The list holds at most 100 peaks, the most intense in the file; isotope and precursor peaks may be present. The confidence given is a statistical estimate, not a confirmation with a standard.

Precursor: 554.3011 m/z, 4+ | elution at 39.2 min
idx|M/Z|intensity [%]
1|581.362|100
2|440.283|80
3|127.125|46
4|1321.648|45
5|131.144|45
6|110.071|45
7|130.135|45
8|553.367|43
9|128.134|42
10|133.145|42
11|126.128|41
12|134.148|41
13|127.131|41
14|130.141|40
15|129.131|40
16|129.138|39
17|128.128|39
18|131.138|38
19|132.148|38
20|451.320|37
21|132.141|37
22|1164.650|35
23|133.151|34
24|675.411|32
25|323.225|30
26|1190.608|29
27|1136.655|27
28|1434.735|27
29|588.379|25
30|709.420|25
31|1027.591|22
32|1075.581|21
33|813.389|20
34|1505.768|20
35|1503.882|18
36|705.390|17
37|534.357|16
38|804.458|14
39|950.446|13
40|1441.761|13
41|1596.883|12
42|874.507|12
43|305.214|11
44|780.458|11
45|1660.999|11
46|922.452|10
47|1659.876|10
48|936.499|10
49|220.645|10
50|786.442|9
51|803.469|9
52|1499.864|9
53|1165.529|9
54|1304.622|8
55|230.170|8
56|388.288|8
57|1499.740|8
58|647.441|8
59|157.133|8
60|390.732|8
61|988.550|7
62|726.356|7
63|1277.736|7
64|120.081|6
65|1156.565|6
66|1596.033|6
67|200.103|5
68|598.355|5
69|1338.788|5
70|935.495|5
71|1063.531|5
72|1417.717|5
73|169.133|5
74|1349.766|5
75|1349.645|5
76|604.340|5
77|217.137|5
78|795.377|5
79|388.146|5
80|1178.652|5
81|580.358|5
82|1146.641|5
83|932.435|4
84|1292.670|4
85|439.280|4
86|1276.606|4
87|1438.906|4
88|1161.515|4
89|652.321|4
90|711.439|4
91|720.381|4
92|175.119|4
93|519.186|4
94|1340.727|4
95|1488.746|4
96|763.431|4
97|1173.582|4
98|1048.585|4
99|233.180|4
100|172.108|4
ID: (tmtpro)-YLQAIMDSNAQSHK(tmtpro)
Estimated probability: 99%
Elemental formula: C84[13C]14H158N22[15N]4O29S | Precursor mass error: -0.3 ppm | Matched intensity: 69% | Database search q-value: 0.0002 | Precursor neutral mass: 2213.175 Da
Annotation: 581.362 (b2) | 440.283 (a1) | 127.125 (reporter ion) | 1321.648 (y9) | 131.144 (reporter ion) | 110.071 (immonium H) | 130.135 (reporter ion) | 128.134 (reporter ion) | 133.145 (reporter ion) | 126.128 (reporter ion) | 134.148 (reporter ion) | 127.131 (reporter ion) | 130.141 (reporter ion) | 129.131 (reporter ion) | 129.138 (reporter ion) | 128.128 (reporter ion) | 131.138 (reporter ion) | 132.148 (reporter ion) | 451.320 (y1) | 132.141 (reporter ion) | 133.151 (reporter ion) | 675.411 (y3) | 1190.608 (y8) | 1434.735 (y10) | 588.379 (y2) | 709.420 (b3) | 1075.581 (y7) | 1505.768 (y11) | 874.507 (y5) | 305.214 (cleaved tag) | 780.458 (b4) | 786.442 (y4-NH3) | 803.469 (y4) | 1304.622 (y9-NH3) | 988.550 (y6) | 200.103 (int QA) | 1417.717 (y10-NH3) | 388.146 (int DSNA) | 652.321 (y9-H2O²⁺) | 1488.746 (y11-NH3) | 763.431 (b4-NH3) | 1173.582 (y8-NH3) | 172.108 (int QA-CO)

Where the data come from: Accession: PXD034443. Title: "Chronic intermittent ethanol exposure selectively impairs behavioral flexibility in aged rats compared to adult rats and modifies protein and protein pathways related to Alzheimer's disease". The material is from Rattus norvegicus. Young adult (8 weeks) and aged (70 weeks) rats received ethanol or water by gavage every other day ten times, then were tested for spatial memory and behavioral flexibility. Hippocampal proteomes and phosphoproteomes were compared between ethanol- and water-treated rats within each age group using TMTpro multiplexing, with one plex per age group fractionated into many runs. Sample details: material: hippocampus; time: young adult (8 weeks old at start); tmt mix: ethanol gavage and water gavage rats; fraction: 14. Proteins were subjected to digestion with trypsin. Measurements were performed with Q Exactive HF as the instrument.